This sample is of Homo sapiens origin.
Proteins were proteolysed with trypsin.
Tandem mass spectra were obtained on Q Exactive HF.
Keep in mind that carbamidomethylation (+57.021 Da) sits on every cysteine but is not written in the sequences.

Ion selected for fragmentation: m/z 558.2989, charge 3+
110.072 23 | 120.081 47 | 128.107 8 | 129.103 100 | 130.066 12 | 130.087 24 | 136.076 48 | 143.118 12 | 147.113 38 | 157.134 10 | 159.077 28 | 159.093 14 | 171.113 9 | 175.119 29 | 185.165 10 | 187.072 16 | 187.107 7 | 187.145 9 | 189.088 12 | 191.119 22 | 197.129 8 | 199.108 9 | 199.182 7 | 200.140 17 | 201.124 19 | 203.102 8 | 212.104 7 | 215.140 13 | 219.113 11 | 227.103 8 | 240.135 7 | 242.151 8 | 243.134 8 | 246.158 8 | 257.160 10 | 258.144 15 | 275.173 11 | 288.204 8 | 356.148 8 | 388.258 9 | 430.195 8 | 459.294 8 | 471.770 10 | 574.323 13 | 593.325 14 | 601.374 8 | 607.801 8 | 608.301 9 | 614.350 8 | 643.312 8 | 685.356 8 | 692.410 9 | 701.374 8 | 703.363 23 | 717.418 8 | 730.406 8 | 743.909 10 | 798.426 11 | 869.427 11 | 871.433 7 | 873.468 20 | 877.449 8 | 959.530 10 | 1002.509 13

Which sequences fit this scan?
DAKN(deam)KLEGLEDALQK
Confidence: confident

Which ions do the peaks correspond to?
129.10 (y1-H2O+) | 147.11 (y1+) | 159.08 (a2+) | 130.09 (y1-NH3+) | 703.36 (y6+) | 873.47 (y8+) | 187.07 (b2+) | 258.14 (y2-NH3+) | 1002.51 (y9+) | 574.32 (y5+) | 275.17 (y2+) | 743.91 (y13++) | 257.16 (y2-H2O+) | 608.30 (b11++ isotope) | 388.26 (y3+) | 459.29 (y4+) | 685.36 (y6-H2O+) | 607.80 (b11++) | 430.20 (b4+) | 643.31 (b12++)

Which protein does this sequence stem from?
Keratin, type II cytoskeletal 6A (KRT6A, P02538), residues 422 to 436 (shared; other genes: 2).